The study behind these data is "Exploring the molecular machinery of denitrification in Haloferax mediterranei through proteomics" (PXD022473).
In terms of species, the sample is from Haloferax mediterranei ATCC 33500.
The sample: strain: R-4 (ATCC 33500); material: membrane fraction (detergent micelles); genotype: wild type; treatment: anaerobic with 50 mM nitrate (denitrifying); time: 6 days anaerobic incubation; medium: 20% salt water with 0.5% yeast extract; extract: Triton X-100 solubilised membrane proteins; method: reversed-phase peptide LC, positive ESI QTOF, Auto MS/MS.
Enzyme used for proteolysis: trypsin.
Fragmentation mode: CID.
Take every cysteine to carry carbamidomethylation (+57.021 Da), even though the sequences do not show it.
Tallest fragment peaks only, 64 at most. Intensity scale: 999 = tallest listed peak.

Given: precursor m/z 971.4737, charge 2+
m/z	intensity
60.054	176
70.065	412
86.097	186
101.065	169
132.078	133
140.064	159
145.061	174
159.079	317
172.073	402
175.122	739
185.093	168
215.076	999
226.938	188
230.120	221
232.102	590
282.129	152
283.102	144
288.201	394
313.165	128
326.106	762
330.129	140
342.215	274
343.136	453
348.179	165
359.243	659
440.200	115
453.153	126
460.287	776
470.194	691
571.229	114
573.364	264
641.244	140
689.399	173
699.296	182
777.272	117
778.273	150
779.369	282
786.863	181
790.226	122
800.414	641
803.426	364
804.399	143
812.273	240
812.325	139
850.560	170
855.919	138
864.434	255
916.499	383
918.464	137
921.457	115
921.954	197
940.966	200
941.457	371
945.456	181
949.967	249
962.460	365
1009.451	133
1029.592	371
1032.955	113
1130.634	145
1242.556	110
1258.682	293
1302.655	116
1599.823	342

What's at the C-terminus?
R, that is, arginine.

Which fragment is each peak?
- immonium P, 70.065
- immonium L/I, 86.097
- y1, 175.122
- b2, 215.076
- y2, 288.201
- b3-NH3, 326.106
- y3-NH3, 342.215
- b3, 343.136
- y3, 359.243
- y4, 460.287
- y5, 573.364
- y14²⁺, 800.414
- y7, 803.426
- b7, 812.325
- y15-NH3²⁺, 855.919
- y15²⁺, 864.434
- y8, 916.499
- y16²⁺, 921.457
- y16²⁺ 13C, 921.954
- precursor-H2O²⁺, 962.460
- y9, 1029.592
- y10, 1130.634
- y11, 1258.682
- y14, 1599.823

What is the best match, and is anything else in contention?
{"[Carbamyl]-GNQPDEQTLLDDLTALR": "85%"}

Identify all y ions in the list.
y1, y2, y3, y4, y5, y7, y8, y9, y10, y11, y14, y15 and y16.

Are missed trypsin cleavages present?
Zero missed sites.